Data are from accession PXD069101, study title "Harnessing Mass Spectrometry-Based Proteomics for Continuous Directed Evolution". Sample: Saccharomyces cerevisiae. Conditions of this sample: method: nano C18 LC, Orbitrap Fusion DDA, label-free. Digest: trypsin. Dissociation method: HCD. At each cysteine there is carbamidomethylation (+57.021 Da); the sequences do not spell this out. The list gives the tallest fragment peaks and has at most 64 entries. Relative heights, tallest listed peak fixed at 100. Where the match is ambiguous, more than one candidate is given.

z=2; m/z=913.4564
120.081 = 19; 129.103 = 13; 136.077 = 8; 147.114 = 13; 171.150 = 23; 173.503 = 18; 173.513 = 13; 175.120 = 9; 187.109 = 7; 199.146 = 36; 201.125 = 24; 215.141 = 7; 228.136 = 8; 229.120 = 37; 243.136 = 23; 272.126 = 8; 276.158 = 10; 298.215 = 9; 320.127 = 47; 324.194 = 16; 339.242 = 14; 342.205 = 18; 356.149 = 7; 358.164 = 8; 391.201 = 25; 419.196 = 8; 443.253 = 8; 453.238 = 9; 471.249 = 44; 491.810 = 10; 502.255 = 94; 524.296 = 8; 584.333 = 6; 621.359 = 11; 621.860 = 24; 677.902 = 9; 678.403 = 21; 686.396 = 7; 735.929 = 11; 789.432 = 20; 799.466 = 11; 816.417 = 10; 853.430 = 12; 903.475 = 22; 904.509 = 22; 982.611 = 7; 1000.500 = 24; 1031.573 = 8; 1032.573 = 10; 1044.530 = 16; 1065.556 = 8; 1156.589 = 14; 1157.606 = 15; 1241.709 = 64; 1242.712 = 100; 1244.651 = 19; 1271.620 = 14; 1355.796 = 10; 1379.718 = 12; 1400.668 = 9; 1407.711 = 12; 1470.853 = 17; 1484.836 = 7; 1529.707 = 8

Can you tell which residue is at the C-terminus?
Lysine (K).

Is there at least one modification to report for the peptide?
Negative.

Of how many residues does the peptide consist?
16 amino acid residues.

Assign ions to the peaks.
ion	m/z
y4	502.26
b3	320.13
a4	391.20
y11	1244.65
imm F	120.08
int(IDI)	342.21
y9	1044.53
y10	1157.61
y1-H2O	129.10
y1	147.11
y12	1407.71
y7	816.42
y2	276.16
b4	419.20
imm Y	136.08
int(GDV)	272.13
int(PEE)	356.15

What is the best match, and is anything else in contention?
{"FGDVYSIDINSIPEEK": "99%"}

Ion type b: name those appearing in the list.
b3 and b4.

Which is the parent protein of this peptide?
tRNA (guanine-N(7)-)-methyltransferase non-catalytic subunit TRM82 (TRM82, Q03774), residues 170 to 185.

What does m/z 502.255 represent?
mz=502.255; ion=y4; description=the last 4 residues (PEEK), charge 1+

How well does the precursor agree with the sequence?
Calculated m/z 913.4464 implies an error of +11.0 ppm.